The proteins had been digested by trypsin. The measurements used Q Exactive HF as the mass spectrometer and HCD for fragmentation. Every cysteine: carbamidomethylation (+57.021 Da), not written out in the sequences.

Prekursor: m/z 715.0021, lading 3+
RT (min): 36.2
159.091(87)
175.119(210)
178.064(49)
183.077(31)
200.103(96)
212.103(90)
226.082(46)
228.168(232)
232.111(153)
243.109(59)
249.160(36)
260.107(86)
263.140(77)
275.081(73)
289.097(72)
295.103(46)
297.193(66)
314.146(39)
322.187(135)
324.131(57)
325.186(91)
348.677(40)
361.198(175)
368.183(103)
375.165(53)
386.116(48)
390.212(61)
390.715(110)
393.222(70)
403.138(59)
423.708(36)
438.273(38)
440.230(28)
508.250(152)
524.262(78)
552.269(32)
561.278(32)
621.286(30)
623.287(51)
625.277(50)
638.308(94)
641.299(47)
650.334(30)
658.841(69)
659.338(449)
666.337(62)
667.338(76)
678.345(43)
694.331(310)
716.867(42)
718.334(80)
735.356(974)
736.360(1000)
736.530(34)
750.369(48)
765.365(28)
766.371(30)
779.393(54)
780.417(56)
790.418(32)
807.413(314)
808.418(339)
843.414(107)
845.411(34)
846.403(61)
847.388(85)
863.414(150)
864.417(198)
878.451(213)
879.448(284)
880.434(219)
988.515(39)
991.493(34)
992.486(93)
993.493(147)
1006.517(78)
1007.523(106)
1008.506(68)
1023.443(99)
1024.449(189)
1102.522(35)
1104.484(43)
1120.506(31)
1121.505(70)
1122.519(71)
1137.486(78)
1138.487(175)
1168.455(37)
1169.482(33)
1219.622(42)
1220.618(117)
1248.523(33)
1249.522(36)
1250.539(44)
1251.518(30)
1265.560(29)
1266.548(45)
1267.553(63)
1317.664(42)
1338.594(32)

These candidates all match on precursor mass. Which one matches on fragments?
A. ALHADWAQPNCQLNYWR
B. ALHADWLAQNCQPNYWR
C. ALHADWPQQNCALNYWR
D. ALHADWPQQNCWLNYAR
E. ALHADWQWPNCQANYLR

(B)
Series b and y, matched ions: 11 for A, 16 for B, 8 for C, 6 for D and 5 for E.

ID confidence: very high
Ion assignments:
159.091  immonium W
175.119  y1
314.146  int AQN
322.187  b3
324.131  int HAD
361.198  y2
368.183  y5²⁺
375.165  int PNY
393.222  b4
403.138  int QNC
508.250  b5
524.262  y3
552.269  b10-NH3²⁺
638.308  y4
666.337  a6
694.331  b6
718.334  y5-NH3
735.356  y5
807.413  b7
863.414  y6
878.451  b8
1006.517  b9
1023.443  y7
1137.486  y8
1248.523  y9-NH3
1249.522  y9-NH3 isotope